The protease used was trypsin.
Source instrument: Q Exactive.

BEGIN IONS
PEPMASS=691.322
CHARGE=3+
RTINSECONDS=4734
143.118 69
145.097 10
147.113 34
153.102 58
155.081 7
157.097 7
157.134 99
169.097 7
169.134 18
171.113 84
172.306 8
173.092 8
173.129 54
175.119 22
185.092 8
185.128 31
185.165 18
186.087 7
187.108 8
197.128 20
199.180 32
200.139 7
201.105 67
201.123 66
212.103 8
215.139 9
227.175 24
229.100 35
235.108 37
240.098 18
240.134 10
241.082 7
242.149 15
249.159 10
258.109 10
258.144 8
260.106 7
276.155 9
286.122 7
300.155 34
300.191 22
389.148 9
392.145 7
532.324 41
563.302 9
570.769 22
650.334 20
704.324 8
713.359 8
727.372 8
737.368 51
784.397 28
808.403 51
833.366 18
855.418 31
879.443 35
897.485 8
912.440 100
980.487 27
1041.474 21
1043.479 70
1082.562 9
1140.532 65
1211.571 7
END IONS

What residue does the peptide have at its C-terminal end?
K = lysine.

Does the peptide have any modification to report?
None to report.

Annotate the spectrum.
* 147.11 = y1 +K
* 276.16 = y2 +E
* 563.30 = y5 +SSL
* 650.33 = y6 +S
* 737.37 = y7 +S
* 808.40 = y8 +A
* 879.44 = y9 +A
* 980.49 = y10 +T
* 185.13 = b2 +AL
* 300.16 = b3 +D
* 704.32 = b6 +FEQ
* 833.37 = b7 +E
* 258.14 = y2-18
* 157.13 = a2
* 389.15 = QEM internal
* 392.15 = DFE internal

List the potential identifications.
1. ALDFEQEMQTAASSSSLEK	0.99

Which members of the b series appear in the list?
b2, b3, b6 and b7.